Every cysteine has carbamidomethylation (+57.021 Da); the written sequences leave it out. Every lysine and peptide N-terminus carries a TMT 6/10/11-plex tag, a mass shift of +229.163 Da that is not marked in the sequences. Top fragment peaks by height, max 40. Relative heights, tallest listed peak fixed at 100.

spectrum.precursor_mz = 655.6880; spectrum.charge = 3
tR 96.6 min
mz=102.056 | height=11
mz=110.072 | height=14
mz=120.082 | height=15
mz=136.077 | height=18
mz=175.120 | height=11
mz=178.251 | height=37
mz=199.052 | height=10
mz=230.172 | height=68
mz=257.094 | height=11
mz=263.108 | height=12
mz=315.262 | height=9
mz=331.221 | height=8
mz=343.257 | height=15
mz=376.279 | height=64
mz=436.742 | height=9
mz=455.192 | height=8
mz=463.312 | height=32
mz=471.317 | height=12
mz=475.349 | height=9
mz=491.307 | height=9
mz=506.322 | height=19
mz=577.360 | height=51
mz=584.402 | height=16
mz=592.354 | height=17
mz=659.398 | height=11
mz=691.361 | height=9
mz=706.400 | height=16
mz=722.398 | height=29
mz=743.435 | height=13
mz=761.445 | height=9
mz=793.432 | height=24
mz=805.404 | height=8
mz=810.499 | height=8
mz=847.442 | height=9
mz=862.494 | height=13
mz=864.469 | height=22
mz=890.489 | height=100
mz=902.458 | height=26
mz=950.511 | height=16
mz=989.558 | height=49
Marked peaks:
y1 175.120
y6 691.361
y7 805.404
y8 902.458
b4 722.398
b6 950.511
imm(E) 102.056
imm(Y) 136.077
whole tag 230.172
Putative peptide: SIYEVELPNGCISVR (highly likely, 90%)
Modifications: only the fixed ones
Monoisotopic mass: 1964.0240 Da
Precursor error: +9.2 ppm
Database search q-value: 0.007
From protein: Methyltransferase type 12 (Dhaf_4464, B8FVR5)
Location: 286-300
Organism: Desulfitobacterium hafniense

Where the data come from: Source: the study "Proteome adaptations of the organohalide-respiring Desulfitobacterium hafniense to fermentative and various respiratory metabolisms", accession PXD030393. The sample was taken from Desulfitobacterium hafniense DCB-2. Sample conditions: strain: DCB-2; material: cells; extract: OFF-Gel peptide fraction; fraction: 02. Protease used: trypsin. The mass spectrometer used was Orbitrap Fusion Lumos, with HCD as the fragmentation method.